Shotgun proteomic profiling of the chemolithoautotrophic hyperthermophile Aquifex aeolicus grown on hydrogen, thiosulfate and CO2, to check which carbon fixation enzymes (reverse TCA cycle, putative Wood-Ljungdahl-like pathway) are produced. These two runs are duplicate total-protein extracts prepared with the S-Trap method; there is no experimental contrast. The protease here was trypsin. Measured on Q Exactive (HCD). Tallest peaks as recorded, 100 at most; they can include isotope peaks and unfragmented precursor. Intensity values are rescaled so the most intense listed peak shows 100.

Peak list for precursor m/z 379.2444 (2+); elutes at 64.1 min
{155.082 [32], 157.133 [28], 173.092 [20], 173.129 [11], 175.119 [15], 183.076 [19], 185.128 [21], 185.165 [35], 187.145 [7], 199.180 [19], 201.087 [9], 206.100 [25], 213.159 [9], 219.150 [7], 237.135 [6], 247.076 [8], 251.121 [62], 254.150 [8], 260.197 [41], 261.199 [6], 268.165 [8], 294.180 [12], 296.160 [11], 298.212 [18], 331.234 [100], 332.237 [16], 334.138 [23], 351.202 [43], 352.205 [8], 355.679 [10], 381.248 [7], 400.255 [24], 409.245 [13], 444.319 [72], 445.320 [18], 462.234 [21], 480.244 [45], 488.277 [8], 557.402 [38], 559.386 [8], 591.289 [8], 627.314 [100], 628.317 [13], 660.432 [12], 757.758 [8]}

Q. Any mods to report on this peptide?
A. No reportable modification.

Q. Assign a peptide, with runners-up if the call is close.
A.
1. EALLAIK (highly likely, 95%)

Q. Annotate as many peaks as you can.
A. a2 173.092 | b2-H2O 183.076 | b2 201.087 | y2 260.197 | y2 isotope 261.199 | b3-H2O 296.160 | internal-ALL 298.212 | y3 331.234 | y3 isotope 332.237 | b4-H2O 409.245 | y4 444.319 | y4 isotope 445.320 | y5 557.402

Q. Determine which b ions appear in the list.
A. b2.